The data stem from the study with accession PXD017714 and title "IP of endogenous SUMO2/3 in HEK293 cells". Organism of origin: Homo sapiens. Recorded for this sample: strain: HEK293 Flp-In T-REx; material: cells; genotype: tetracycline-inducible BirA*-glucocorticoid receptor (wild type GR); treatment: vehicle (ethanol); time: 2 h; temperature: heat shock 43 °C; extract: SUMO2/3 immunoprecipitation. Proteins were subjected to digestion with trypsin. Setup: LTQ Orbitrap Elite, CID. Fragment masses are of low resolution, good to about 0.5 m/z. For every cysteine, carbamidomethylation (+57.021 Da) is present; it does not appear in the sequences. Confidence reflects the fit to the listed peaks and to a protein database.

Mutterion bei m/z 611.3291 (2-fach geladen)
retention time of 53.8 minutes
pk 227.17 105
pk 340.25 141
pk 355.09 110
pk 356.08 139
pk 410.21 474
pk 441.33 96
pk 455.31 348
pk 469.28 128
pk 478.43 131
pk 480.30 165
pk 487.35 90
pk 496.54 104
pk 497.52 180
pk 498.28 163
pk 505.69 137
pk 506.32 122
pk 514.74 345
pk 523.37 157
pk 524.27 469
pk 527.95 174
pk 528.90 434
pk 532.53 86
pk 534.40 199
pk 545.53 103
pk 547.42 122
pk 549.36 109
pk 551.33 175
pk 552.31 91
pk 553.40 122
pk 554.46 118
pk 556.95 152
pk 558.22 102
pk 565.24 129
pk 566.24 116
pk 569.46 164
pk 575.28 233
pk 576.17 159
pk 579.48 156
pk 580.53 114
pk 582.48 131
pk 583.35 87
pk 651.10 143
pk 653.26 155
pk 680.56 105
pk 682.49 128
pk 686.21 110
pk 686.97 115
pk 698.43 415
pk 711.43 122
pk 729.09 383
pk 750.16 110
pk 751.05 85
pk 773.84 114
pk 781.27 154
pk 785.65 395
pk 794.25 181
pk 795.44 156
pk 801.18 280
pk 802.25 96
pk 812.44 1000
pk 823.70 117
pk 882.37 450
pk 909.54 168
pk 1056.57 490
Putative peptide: ILLTQENPFF
P(correct): 0.99
Also possible: -
Modifications: none
Elemental formula: C59H88N12O16
Calculated mass: 1220.6441 Da
Mass error: -0.4 ppm
Intensity explained: 36%
Cleavages seen: 8 of 9
Protein's organism: Homo sapiens
Cleavage: one end was not made by the enzyme
Stretches of unproven order: none
Ions assigned:
* 227.17 = b2
* 340.25 = b3
* 410.21 = y3
* 441.33 = b4
* 524.27 = y4
* 551.33 = b5-H2O
* 569.46 = b5
* 653.26 = y5
* 698.43 = b6
* 781.27 = y6
* 812.44 = b7
* 882.37 = y7
* 909.54 = b8
* 1056.57 = b9